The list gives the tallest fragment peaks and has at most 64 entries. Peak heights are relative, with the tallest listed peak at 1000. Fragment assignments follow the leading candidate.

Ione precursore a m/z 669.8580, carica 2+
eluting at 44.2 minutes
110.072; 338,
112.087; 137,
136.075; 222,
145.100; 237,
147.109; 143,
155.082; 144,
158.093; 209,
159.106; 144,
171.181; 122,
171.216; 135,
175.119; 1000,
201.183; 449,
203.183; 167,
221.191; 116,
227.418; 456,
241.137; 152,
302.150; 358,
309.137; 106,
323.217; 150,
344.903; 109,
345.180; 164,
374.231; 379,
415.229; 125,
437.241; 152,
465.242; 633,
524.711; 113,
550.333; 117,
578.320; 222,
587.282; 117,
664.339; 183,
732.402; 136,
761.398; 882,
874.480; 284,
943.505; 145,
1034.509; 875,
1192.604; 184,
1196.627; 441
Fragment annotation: y1 +R = 175.119 | y6 = 664.339 | y7 +P = 761.398 | y8 +L = 874.480 | b1 +[iTRAQ8plex]-C[Carbamidomethyl] = 465.242 | b2 +L = 578.320 | b4 +PG = 732.402 | y1-17 = 158.093 | a1 = 437.241 | a2 = 550.333 | internal PGF = 302.150 | internal PGFLGD = 587.282 | immonium R-17 = 112.087
Candidates: {"[iTRAQ8plex]-C[Carbamidomethyl]LPGFLGDR": "98%"}
Modifications: an iTRAQ 8-plex tag on the N-terminus and carbamidomethylation on C1
Molecular formula: C52[13C]7H95N16[15N]O16S
Error: -4.0 ppm
Matched intensity: 44%
Backbone bonds with an ion: 5 of 8
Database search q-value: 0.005
From protein: EGF-like domain-containing protein (A0A8C2SDL6)
Residues: 441-449
Order not shown by the fragments: F5-D8

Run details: Sampled organism(s): Capra hircus. Digestion protease: trypsin. MS used: Q Exactive HF.